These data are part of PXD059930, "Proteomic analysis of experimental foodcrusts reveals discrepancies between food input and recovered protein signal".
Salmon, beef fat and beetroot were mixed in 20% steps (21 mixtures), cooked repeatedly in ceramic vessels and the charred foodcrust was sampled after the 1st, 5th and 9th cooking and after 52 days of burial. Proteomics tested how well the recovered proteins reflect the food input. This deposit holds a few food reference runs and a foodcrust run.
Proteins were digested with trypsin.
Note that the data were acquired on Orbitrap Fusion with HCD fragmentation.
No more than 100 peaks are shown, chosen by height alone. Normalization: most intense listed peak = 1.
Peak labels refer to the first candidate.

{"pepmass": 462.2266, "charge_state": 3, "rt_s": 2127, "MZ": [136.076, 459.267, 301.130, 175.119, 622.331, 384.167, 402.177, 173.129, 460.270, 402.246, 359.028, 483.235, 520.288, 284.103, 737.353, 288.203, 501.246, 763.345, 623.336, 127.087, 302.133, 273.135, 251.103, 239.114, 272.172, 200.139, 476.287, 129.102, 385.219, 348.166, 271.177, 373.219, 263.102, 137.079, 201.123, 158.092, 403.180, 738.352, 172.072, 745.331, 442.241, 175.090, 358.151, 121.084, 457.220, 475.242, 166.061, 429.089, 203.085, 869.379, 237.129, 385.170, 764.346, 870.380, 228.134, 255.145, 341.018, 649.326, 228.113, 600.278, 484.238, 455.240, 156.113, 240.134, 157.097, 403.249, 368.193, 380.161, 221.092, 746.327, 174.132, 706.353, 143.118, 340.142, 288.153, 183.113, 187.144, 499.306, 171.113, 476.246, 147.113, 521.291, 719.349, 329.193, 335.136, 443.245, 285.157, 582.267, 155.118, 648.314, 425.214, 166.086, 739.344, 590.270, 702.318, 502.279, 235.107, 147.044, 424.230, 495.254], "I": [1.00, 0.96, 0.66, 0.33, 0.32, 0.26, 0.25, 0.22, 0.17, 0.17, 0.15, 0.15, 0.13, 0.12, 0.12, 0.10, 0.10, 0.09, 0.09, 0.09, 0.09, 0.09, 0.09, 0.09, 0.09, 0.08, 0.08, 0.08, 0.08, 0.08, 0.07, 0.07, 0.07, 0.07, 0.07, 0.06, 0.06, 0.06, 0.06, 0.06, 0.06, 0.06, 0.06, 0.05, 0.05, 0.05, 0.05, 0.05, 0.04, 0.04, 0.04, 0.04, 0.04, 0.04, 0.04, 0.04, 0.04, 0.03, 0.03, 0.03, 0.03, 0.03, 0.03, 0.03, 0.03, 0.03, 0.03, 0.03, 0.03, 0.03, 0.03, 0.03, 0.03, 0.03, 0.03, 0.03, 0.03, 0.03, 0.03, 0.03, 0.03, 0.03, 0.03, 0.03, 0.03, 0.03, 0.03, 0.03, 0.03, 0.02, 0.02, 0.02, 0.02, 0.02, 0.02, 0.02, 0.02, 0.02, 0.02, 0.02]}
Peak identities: 175.119 y1, 288.203 y2, 402.246 y3, 459.267 y4, 622.331 y5, 737.353 y6, 301.130 b2, 402.177 b3, 501.246 b4, 648.314 b5, 763.345 b6, 158.092 y1-NH3, 271.177 y2-NH3, 385.219 y3-NH3, 442.241 y4-NH3, 719.349 y6-H2O, 384.167 b3-H2O, 483.235 b4-H2O, 745.331 b6-H2O, 273.135 a2, 172.072 internal GN, 173.129 internal TV-CO, 183.113 internal TV-H2O, 200.139 internal NL-CO, 201.123 internal TV, 221.092 internal YG, 228.134 internal NL, 235.107 internal FD-CO, 239.114 internal HT, 263.102 internal FD, 285.157 internal GNL, 335.136 internal YGN, 136.076 Imm-Y, 137.079 Imm-Y isotope, 174.132 internal TV-CO isotope, 302.133 b2 isotope, 385.170 b3-H2O isotope, 403.180 b3 isotope, 403.249 y3 isotope, 443.245 y4-NH3 isotope, 460.270 y4 isotope, 484.238 b4-H2O isotope, 623.336 y5 isotope, 738.352 y6 isotope, 746.327 b6-H2O isotope, 764.346 b6 isotope
Candidate peptides: {"YHTVFDYGNLR": 0.99}
Chemical formula: C64H89N17O18 | Calculated monoisotopic mass: 1383.6571 Da | Precursor mass error: +0.6 ppm | Matched intensity: 73% | Backbone bonds with an ion: 9 of 10 | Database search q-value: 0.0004 | Observed mass: 1383.658 Da | Order not fixed by the main ion series: Y1-H2